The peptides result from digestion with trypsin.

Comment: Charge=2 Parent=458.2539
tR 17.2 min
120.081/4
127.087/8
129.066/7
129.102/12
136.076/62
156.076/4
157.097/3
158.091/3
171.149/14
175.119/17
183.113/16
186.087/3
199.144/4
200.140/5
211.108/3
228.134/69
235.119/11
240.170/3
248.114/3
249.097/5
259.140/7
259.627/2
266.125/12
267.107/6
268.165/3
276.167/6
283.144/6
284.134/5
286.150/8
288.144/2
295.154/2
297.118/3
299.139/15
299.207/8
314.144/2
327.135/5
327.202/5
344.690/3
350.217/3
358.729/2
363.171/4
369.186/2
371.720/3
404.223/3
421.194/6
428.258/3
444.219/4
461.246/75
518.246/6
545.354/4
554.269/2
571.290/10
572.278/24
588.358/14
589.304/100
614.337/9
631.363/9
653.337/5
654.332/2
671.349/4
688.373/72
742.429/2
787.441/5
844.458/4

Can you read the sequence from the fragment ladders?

Precursor (2+) at m/z 458.2539: neutral mass 914.493 Da.

y series from the C-terminal end, starting value H2O + H+ (19.018):
y1 175.119: +156.101 = R
y2 276.167: +101.048 = T
y3 404.223: +128.056 = Q
y4 461.246: +57.023 = G
y5 589.304: +128.058 = Q
y6 688.373: +99.069 = V
y7 787.441: +99.068 = V
y8 844.458: +57.017 = G
Subtract the last y ion from the whole peptide (MH+): 71.04 = A

b series, N-terminal end first, starting from the mass of a proton (1.007):
b? 129.066: +128.059 = a gap that fits Q, or A + G (order open)
b? 228.134: +99.068 = V
b? 327.202: +99.068 = V

Record: peptide AGVVQGQTR, matched; mass 914.493 Da, calculated.

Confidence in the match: 99%
Peak labels: 589.304 = y(5), 461.246 = y(4), 688.373 = y(6), 228.134 = b(3), 572.278 = y(5)-NH3, 175.119 = y(1), 171.149 = int VV-CO, 129.102 = int GV-CO, 571.290 = y(5)-H2O, 286.150 = y(5)-H2O++, 299.207 = a(4), 259.140 = y(2)-NH3, 129.066 = b(2), 276.167 = y(2), 200.140 = a(3), 787.441 = y(7), 327.202 = b(4), 199.144 = int VV, 671.349 = y(6)-NH3, 844.458 = y(8), 444.219 = y(4)-NH3, 157.097 = int GV, 404.223 = y(3), 186.087 = int QG, 344.690 = y(6)++, 158.091 = y(1)-NH3, 295.154 = y(5)++, 314.144 = int QGQ